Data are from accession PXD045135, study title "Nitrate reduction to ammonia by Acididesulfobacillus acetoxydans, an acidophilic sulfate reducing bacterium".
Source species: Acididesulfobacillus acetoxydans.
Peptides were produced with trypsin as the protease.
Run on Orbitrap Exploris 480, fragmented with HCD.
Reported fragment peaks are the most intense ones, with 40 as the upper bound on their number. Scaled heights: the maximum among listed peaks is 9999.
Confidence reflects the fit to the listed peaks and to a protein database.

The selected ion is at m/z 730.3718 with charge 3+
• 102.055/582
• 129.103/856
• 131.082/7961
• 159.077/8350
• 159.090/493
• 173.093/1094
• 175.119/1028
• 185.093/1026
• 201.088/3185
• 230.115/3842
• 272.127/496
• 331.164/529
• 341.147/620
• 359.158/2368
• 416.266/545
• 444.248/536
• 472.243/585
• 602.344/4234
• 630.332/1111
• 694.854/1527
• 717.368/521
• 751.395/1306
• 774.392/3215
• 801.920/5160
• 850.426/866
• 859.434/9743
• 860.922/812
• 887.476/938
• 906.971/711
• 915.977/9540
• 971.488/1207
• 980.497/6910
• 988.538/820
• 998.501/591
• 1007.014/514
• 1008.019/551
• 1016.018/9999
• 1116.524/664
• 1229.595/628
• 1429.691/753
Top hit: SAAELDTLERDTLGDWLQR
Confidence: almost certain, 99%
Could also be: none in contention
Mods: none
Chemical formula: C93H149N27O34
Error: +8.0 ppm
Bonds covered: 14 of 18
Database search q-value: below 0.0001
Protein match: Phosphoprotein phosphatase (DEACI_0836, A0A8S0Y458)
Position in protein: 55-73
Neutral mass: 2188.094 Da
Order taken from the database: S1-A2, R10-T12, L17-Q18
Fragment matches: 1016.018 -> y17++; 859.434 -> y14++; 915.977 -> y15++; 159.077 -> b2; 131.082 -> a2; 980.497 -> y16++; 801.920 -> y13++; 602.344 -> y4; 230.115 -> b3; 774.392 -> y6; 201.088 -> int. AE; 359.158 -> b4; 694.854 -> y11++; 751.395 -> y12++; 630.332 -> y10++; 173.093 -> int. AE-CO; 175.119 -> y1; 887.476 -> y7; 850.426 -> y14-H2O++; 906.971 -> y15-H2O++; 341.147 -> b4-H2O; 472.243 -> b5; 102.055 -> imm E; 416.266 -> y3; 444.248 -> y7++; 331.164 -> a4; 717.368 -> y5; 1007.014 -> y17-H2O++; 272.127 -> int. AAE; 159.090 -> imm W